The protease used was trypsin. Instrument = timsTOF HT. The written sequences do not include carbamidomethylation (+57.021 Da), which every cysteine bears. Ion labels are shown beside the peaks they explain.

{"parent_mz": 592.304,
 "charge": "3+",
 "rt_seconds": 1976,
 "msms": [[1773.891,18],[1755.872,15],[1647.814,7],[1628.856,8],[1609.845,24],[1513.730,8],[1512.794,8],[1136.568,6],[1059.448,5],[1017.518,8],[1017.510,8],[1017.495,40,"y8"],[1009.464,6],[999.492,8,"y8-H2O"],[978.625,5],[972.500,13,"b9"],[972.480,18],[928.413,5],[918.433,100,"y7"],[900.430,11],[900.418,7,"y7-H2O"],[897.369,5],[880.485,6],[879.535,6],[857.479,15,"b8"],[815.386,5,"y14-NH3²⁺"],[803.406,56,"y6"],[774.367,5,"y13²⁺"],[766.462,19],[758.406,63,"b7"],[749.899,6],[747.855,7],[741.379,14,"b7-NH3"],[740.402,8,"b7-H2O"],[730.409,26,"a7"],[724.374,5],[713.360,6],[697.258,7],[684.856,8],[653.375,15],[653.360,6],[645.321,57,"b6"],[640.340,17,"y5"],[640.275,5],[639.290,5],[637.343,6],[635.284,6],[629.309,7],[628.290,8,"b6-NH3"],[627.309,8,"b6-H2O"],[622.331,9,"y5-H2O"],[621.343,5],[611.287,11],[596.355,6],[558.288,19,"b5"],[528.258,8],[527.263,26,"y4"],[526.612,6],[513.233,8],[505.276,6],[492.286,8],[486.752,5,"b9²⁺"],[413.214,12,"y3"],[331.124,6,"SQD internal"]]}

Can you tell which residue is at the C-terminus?
Lysine, K.

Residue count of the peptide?
Its length is 15 residues.

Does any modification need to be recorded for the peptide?
No modifications to list.

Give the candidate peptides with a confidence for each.
KVSQDSLVDYINEHK (confidence 99%)

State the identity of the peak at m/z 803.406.
The m/z 803.406 peak is y6, meaning the last 6 residues (YINEHK), charge 1+.

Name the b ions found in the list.
b5, b6, b7, b8 and b9.